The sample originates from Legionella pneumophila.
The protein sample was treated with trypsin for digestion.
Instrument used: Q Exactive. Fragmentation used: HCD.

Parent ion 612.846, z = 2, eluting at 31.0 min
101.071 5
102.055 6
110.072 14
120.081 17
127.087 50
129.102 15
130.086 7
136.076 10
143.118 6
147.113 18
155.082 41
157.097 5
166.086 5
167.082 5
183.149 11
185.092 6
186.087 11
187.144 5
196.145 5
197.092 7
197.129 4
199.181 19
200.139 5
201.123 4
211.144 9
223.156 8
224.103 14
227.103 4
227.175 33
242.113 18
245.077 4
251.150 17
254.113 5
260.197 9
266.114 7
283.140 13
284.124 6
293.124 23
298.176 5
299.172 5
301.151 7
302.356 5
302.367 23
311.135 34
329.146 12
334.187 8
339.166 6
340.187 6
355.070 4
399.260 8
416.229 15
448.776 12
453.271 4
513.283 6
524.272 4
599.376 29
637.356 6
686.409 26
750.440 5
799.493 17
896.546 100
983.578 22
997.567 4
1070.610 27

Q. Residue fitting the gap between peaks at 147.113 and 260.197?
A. A difference of 113.084 is observed; it matches leucine or isoleucine (L/I), residue mass 113.084.

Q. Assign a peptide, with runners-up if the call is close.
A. GPSSPLSPEILK [very strong]

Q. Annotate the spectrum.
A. 147.113 [y1 +K] | 260.197 [y2 +L] | 599.376 [y5 +PEI] | 686.409 [y6 +S] | 799.493 [y7 +L] | 896.546 [y8 +P] | 448.776 [y8 2+] | 983.578 [y9 +S] | 1070.610 [y10 +S] | 155.082 [b2 +GP] | 242.113 [b3 +S] | 329.146 [b4 +S] | 129.102 [y1-H2O] | 130.086 [y1-NH3] | 224.103 [b3-H2O] | 311.135 [b4-H2O] | 127.087 [a2] | 301.151 [a4] | 157.097 [int(PS-CO)] | 167.082 [int(PS-H2O)] | 183.149 [int(PL-CO)] | 185.092 [int(PS)] | 199.181 [int(IL-CO)] | 201.123 [int(LS)] | 211.144 [int(PL)] | 227.103 [int(PE)] | 227.175 [int(IL)] | 298.176 [int(SPL)] | 340.187 [int(PEI)] | 453.271 [int(PEIL)] | 524.272 [int(PLSPE)] | 637.356 [int(PLSPEI)] | 102.055 [E immonium]

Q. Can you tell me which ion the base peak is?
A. You are looking at y8 at m/z 896.546, which corresponds to the last 8 residues (PLSPEILK), charge 1+.

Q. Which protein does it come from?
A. M20/M25/M40 family metallo-hydrolase (JBK99_12255, A0AAN5Q2Y2), residues 382 to 393; it is shared, with other genes numbering 6.

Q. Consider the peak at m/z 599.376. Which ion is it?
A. That peak, m/z 599.376, is y5: the last 5 residues (PEILK), charge 1+.

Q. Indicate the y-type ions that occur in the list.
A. y1, y2, y5, y6, y7, y8, y9 and y10.